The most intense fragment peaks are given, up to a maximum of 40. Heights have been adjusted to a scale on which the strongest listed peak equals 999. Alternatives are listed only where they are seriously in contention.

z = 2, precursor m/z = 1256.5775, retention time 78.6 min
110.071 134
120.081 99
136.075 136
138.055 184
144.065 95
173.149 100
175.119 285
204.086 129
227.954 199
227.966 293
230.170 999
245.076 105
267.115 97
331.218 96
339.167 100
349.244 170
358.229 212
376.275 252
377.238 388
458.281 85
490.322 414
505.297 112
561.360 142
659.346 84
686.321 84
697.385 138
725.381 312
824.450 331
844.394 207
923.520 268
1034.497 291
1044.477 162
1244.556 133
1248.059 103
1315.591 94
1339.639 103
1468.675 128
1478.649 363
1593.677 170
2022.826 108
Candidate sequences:
#1 (tmt)-FLANEDDYAAEAEASSFNYR	0.99
PTMs: a TMT 6/10/11-plex tag on the N-terminus
Chemical formula: C108[13C]4H159N26[15N]O39
Calculated monoisotopic mass: 2511.1393 Da
Bond coverage: 12 of 19
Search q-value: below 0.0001
Stretches of unproven order: N4-D6, A12-E13, A14-S15, S16-Y19
Labelled peaks: 230.17 intact tag | 490.32 b2 | 377.24 b1 | 1478.65 y13 | 1034.50 b7 | 175.12 y1 | 844.39 y7 | 349.24 a1 | 1593.68 y14 | 1044.48 y9 | 561.36 b3 | 136.08 immonium Y | 1244.56 y11 | 1468.68 b11 | 2022.83 y18 | 245.08 int(ED) | 1339.64 b10 | 1248.06 prec-NH3²⁺ | 120.08 immonium F | 1315.59 y12 | 686.32 y5

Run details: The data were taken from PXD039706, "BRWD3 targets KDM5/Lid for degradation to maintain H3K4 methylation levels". Organism: Drosophila melanogaster. Experimental condition: material: embryos; time: 18-24 h after egg laying; extract: anti-HA immunoprecipitation; mixed conditions: BRWD3-HA IP and Oregon-R control IP, 3 replicates each. Protein cleavage by trypsin. Mass spectrometer: Orbitrap Fusion. Fragmentation method: HCD.